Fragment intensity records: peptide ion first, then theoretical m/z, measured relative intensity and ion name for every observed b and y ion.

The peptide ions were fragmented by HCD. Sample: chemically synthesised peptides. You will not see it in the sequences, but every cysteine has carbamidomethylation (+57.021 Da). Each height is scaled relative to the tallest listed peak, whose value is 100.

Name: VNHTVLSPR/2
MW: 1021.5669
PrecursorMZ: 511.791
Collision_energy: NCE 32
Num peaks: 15
175.119 7 y1
214.119 8 b2
272.172 8 y2
276.150 19 b5++
351.178 20 b3
359.204 15 y3
405.235 68 y7++
452.225 10 b4
462.257 36 y8++
472.288 33 y4
571.356 57 y5
664.378 2 b6
672.404 100 y6
809.463 32 y7
923.506 2 y8

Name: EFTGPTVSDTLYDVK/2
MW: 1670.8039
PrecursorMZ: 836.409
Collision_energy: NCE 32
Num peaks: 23
147.113 24 y1
246.181 27 y2
277.118 28 b2
361.208 32 y3
378.166 4 b3
427.219 2 y7++
435.187 2 b4
520.269 6 y9++
524.271 26 y4
619.319 38 y11++
637.356 13 y5
647.830 4 y12++
698.354 3 y13++
732.356 2 b7
738.403 22 y6
853.430 18 y7
940.462 100 y8
1039.531 35 y9
1140.578 20 y10
1148.547 3 b11
1237.631 35 y11
1294.652 35 y12
1395.700 14 y13

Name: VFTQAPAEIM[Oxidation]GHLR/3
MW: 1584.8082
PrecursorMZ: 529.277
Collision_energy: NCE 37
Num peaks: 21
175.119 25 y1
213.135 3 y3++
241.645 4 y4++
247.144 40 b2
288.203 18 y2
315.163 9 y5++
348.192 4 b3
371.705 9 y6++
425.262 13 y3
436.226 3 y7++
471.745 12 y8++
482.283 63 y4
520.271 100 y9++
547.287 4 b5
555.790 22 y10++
629.319 52 y5
742.403 39 y6
871.445 41 y7
942.483 47 y8
1039.535 63 y9
1110.572 16 y10

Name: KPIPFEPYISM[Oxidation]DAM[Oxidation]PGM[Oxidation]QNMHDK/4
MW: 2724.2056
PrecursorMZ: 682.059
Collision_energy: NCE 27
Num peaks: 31
147.113 7 y1
226.155 6 b2
262.140 4 y2
339.239 34 b3
356.705 4 b6++
399.199 4 y3
405.231 25 b7++
436.292 8 b4
486.763 17 b8++
518.533 5 y13+++
537.229 30 y9++
543.305 13 b9++
547.544 26 y14+++
583.360 13 b5
585.239 6 y15+++
586.821 4 b10++
610.746 6 y10++
646.265 11 y11++
671.944 28 y17+++
703.779 28 y12++
712.403 66 b6
777.296 19 y13++
820.812 100 y14++
875.415 7 b15++
877.354 25 y15++
972.519 75 b8
976.398 4 y8
1007.412 12 y17++
1073.450 41 y9
1085.603 18 b9
1220.486 4 y10

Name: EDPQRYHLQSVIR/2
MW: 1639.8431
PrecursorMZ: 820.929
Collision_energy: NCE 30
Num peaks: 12
175.119 3 y1
288.203 1 y2
584.281 1 b9++
677.331 1 b11++
698.894 100 y11++
715.446 1 y6
756.408 4 y12++
789.353 1 b6
852.505 1 y7
1015.568 2 y8
1039.496 1 b8
1466.739 1 b12

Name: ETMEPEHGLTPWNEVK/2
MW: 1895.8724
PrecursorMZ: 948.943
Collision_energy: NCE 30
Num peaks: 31
147.113 27 y1
231.098 21 b2
246.181 34 y2
362.138 12 b3
375.224 9 y3
489.267 21 y4
491.181 14 b4
590.809 49 y10++
655.330 5 y11++
675.346 6 y5
703.857 82 y12++
717.276 2 b6
761.835 6 b13++
768.378 6 y13++
772.399 100 y6
826.357 23 b14++
833.898 13 y14++
854.335 12 b7
873.446 33 y7
884.422 11 y15++
911.356 12 b8
986.531 12 y8
1024.440 20 b9
1043.552 68 y9
1125.488 45 b10
1180.611 30 y10
1309.654 8 y11
1406.706 59 y12
1408.620 7 b12
1522.663 6 b13
1651.706 9 b14

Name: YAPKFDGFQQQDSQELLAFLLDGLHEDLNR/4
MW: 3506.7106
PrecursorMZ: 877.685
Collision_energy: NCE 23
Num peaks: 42
175.119 6 y1
235.108 63 b2
392.191 4 y6++
402.246 7 y3
463.724 3 b8++
477.244 22 y8++
517.273 4 y4
527.753 25 b9++
534.757 32 y9++
591.299 32 y10++
591.783 40 b10++
607.324 6 b5
646.315 6 y5
647.841 20 y11++
655.812 30 b11++
713.325 32 b12++
721.375 67 y12++
756.894 100 y13++
776.061 11 y20+++
783.374 11 y6
813.436 95 y14++
818.747 16 y21+++
820.871 14 b14++
861.433 15 y22+++
869.978 76 y15++
885.392 33 b15++
926.441 25 b8
929.463 5 y24+++
934.499 42 y16++
941.934 20 b16++
953.480 17 y8
998.529 28 y17++
1033.995 11 b18++
1042.045 33 y18++
1054.499 22 b9
1068.507 31 y9
1091.877 19 y28+++
1099.558 56 y19++
1163.587 24 y20++
1164.071 34 b20++
1181.591 12 y10
1227.617 16 y21++

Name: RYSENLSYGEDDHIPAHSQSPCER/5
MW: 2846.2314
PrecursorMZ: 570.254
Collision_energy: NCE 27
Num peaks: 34
175.119 4 y1
320.172 5 b2
325.648 5 b5++
382.190 3 b6++
407.204 8 b3
425.706 8 b7++
432.187 2 y7++
473.558 2 y12+++
500.717 7 y8++
511.900 4 y13+++
536.235 23 y9++
536.246 23 b4
550.243 5 y14+++
561.245 13 y4
584.762 28 y10++
593.257 3 y15+++
612.264 71 y16+++
641.304 9 y11++
648.277 6 y5
650.289 100 b5
666.618 77 y17+++
695.629 70 y18+++
709.833 4 y12++
733.324 6 y19+++
733.995 4 b19+++
763.373 17 b6
776.336 4 y6
824.860 5 y14++
850.405 5 b7
863.368 6 y7
889.382 3 y15++
917.892 11 y16++
1000.427 2 y8
1168.516 5 y10

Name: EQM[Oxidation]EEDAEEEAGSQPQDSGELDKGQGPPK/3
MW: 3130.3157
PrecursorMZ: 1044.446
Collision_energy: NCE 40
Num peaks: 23
147.113 7 y1
244.166 63 y2
258.108 38 b2
341.218 100 y3
398.240 81 y4
405.144 16 b3
526.298 12 y5
583.320 84 y6
606.815 8 y12++
664.328 11 y13++
711.415 91 y7
728.357 16 y14++
776.884 37 y15++
826.442 40 y8
849.293 12 b7
939.526 30 y9
978.336 6 b8
1068.568 9 y10
1125.590 24 y11
1177.541 7 y23++
1212.622 52 y12
1327.649 31 y13
1552.760 51 y15

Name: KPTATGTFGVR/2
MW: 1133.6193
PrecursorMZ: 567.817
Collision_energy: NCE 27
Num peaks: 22
175.119 7 y1
226.155 44 b2
274.187 1 y2
327.203 3 b3
331.209 2 y3
398.240 7 b4
455.243 1 y9++
478.277 3 y4
480.761 1 b10++
499.287 6 b5
503.769 100 y10++
556.309 1 b6
579.325 4 y5
636.346 18 y6
657.357 1 b7
737.394 24 y7
804.425 1 b8
808.431 27 y8
861.446 2 b9
909.479 55 y9
960.515 4 b10
1006.532 78 y10

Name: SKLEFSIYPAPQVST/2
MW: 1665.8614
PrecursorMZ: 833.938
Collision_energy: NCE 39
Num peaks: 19
120.066 36 y1
207.098 75 y2
216.134 62 b2
306.166 6 y3
329.218 36 b3
434.225 8 y4
458.261 36 b4
531.277 100 y5
602.314 8 y6
605.329 34 b5
681.359 6 b12++
692.361 39 b6
699.367 13 y7
774.409 6 b14++
805.445 54 b7
862.430 13 y8
968.509 59 b8
1136.599 51 b10
1361.710 5 b12

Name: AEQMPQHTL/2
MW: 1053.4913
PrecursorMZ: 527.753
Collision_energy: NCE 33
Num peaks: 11
132.102 4 y1
201.087 52 b2
233.150 7 y2
298.164 22 y5++
329.146 72 b3
370.208 55 y3
460.186 5 b4
498.267 7 y4
595.320 100 y5
726.360 30 y6
854.419 5 y7

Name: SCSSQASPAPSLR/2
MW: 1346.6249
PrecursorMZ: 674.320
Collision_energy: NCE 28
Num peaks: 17
175.119 22 y1
248.070 43 b2
288.203 8 y2
335.102 14 b3
422.134 6 b4
472.288 37 y4
543.325 4 y5
550.193 8 b5
621.230 18 b6
640.378 100 y6
708.262 13 b7
727.410 86 y7
798.447 67 y8
876.352 6 b9
926.505 20 y9
1013.537 23 y10
1100.569 38 y11

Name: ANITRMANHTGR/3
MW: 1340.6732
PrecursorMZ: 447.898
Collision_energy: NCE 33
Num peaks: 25
175.119 14 y1
186.087 40 b2
232.140 15 y2
235.627 17 y4++
278.664 2 b5++
292.649 4 y5++
299.171 2 b3
328.167 1 y6++
333.188 42 y3
344.184 1 b6++
393.687 3 y7++
470.247 18 y4
471.738 10 y8++
505.253 8 b9++
522.262 87 y9++
556.320 5 b5
578.804 100 y10++
584.288 17 b11++
584.290 17 y5
635.825 75 y11++
655.327 7 y6
687.361 6 b6
758.398 8 b7
786.368 7 y7
872.441 17 b8